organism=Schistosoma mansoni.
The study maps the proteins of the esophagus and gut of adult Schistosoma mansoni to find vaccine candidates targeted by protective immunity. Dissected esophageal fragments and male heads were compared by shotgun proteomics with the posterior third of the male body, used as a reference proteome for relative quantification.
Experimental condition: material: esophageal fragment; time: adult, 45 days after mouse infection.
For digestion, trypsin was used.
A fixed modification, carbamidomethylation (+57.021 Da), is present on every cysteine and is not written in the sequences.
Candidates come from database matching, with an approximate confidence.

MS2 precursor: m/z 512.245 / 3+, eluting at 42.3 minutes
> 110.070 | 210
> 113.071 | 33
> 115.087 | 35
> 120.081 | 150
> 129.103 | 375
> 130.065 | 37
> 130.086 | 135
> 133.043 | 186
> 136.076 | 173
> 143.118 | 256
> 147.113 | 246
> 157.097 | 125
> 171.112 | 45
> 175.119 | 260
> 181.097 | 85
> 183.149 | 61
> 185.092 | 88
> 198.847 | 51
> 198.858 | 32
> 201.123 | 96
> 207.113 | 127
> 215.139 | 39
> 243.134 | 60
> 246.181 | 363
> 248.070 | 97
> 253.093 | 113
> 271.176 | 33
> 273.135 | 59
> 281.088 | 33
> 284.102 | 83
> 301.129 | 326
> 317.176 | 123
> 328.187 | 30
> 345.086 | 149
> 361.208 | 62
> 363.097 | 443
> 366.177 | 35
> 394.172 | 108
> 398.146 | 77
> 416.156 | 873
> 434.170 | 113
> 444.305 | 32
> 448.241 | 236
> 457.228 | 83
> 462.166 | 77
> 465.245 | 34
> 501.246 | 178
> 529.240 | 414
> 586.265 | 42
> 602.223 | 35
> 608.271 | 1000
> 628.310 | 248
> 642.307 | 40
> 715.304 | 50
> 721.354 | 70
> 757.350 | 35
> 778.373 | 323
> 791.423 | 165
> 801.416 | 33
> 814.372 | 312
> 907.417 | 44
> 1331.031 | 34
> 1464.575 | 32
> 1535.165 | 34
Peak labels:
y1: 147.113
y2: 246.181
y3: 361.208
y4: 448.241
y5: 608.271
y6: 721.354
y7: 778.373
y8: 907.417
b2: 301.129
b3: 416.156
b4: 529.240
b5: 628.310
b6: 757.350
b7: 814.372
y1-H2O: 129.103
y1-NH3: 130.086
b3-H2O: 398.146
a2: 273.135
a4: 501.246
int GI-CO: 143.118
int GI: 171.112
int CS: 248.070
int HD: 253.093
int DIV: 328.187
int CSD-H2O: 345.086
int CSD: 363.097
int HDI: 366.177
int DIVE: 457.228
int CSDV: 462.166
int HDIV: 465.245
immonium H: 110.070
immonium C(cam): 133.043
immonium Y: 136.076
Candidate peptides:
1) YHDIVEGICSDVK (firm, 99%)
Molecular formula: C66H103N17O23S | Monoisotopic mass: 1533.7133 Da | Explained intensity: 76% | From protein: Cysteine-rich with egf-like domains protein (A0A3Q0KQR3) | Position in protein: 69-81 | Taxon: Schistosoma mansoni | Observed mass: 1533.713 Da | Order not shown by the fragments: Y1-H2